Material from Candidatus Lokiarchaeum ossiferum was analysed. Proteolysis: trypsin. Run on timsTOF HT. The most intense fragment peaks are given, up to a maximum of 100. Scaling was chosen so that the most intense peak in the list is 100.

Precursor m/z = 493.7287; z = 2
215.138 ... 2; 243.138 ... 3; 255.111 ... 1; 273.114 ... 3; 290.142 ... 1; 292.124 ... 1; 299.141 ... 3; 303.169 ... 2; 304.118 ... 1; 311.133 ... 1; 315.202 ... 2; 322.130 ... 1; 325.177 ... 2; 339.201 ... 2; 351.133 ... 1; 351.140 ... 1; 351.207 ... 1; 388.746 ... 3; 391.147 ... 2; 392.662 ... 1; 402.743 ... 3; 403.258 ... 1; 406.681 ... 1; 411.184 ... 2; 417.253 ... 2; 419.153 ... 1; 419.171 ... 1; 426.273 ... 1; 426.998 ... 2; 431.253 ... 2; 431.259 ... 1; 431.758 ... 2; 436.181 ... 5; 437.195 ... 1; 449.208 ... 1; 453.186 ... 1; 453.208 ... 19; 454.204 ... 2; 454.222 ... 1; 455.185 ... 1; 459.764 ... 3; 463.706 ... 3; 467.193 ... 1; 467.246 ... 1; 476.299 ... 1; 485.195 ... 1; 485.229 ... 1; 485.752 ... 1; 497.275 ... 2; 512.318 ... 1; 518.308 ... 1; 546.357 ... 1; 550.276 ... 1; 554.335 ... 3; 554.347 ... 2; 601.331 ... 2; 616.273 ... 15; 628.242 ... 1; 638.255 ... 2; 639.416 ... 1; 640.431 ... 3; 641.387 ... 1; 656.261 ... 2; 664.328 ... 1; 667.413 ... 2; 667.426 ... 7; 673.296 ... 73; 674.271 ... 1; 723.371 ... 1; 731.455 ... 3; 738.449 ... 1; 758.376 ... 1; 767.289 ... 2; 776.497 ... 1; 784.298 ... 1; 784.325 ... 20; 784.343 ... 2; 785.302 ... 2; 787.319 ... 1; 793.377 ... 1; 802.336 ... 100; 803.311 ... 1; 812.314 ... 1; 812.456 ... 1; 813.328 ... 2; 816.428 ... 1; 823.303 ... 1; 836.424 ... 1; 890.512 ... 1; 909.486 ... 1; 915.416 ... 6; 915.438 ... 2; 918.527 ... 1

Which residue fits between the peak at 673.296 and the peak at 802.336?
The difference is 129.040, which corresponds to glutamate (E), residue mass 129.043.

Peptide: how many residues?
Length: 8 residues.

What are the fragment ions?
[(273.114, "y(2)-NH3"), (290.142, "y(2)"), (392.662, "y(6)-H2O^2"), (436.181, "y(3)-NH3"), (449.208, "y(7)-H2O^2"), (453.208, "y(3)"), (616.273, "y(4)"), (656.261, "y(5)-NH3"), (673.296, "y(5)"), (784.325, "y(6)-H2O"), (785.302, "y(6)-NH3"), (802.336, "y(6)"), (915.416, "y(7)")]

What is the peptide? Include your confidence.
ALEGYYDR
Match confidence: 0.99

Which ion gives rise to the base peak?
m/z 802.336 is assigned as y(6), that is, the last 6 residues (EGYYDR), charge 1+.